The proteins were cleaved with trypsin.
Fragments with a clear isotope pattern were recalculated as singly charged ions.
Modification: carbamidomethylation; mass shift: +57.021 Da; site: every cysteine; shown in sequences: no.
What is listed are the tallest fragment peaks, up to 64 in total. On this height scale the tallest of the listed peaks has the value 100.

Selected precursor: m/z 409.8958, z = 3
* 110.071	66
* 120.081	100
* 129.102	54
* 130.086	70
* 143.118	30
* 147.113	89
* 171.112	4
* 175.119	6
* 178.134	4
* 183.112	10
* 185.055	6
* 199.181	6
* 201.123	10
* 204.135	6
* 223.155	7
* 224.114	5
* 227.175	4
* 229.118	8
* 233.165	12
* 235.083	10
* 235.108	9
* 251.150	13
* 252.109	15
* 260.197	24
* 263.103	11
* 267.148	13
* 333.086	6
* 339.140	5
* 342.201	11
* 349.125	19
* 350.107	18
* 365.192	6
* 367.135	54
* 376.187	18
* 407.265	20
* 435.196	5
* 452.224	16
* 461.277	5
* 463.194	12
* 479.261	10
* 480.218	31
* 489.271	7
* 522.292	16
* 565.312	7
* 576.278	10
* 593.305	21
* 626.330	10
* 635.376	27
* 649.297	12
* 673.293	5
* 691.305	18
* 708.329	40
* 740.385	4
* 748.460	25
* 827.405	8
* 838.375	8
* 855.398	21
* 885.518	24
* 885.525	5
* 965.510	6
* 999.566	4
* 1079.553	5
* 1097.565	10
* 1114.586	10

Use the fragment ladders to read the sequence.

With a charge of 3+, the precursor at m/z 409.8958 amounts to 1226.666 Da as a neutral molecule.

The y series is read from the C-terminus and starts from water plus a proton (19.018):
y1 147.113: +128.095 = K
y2 260.197: +113.084 = L/I
y3 407.265: +147.068 = F
y4 522.292: +115.027 = D
y5 635.376: +113.084 = L/I
y6 748.460: +113.084 = L/I
y7 885.518: +137.058 = H
y8 999.566: +114.048 = N
y9 1114.586: +115.020 = D
Taking the last y ion from MH+ leaves 113.09 = L/I

b series, N-terminal residue first, counted from a proton (1.007):
b2 229.118: +228.111 = a mass that would fit D + L/I, or E + V, or M + P
b4 480.218: +251.100 = a mass that would fit H + N
b5 593.305: +113.087 = L/I

The peptide assignment is LDNHLLDFIK, for which the calculated mass is 1226.666 Da. These steps cannot tell L from I.

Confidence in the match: 99%
Interpreted peaks: {"120.081": "Imm-F", "147.113": "y1", "130.086": "y1-NH3", "110.071": "Imm-H", "367.135": "internal DNH", "129.102": "y1-H2O", "480.218": "b4", "635.376": "y5", "748.460": "y6", "260.197": "y2", "885.518": "y7", "593.305": "b5", "407.265": "y3", "376.187": "internal LDF", "522.292": "y4", "452.224": "a4", "252.109": "internal NH", "251.150": "internal HL", "463.194": "b4-NH3", "263.103": "internal DF", "342.201": "internal LLD", "1097.565": "y9-NH3", "479.261": "internal HLLD", "1114.586": "y9", "201.123": "a2", "576.278": "b5-NH3", "235.108": "internal DF-CO", "229.118": "b2", "565.312": "a5", "223.155": "internal HL-CO", "489.271": "internal LLDF", "199.181": "internal LL-CO", "365.192": "internal NHL", "204.135": "y3++", "224.114": "internal NH-CO", "999.566": "y8", "227.175": "internal LL"}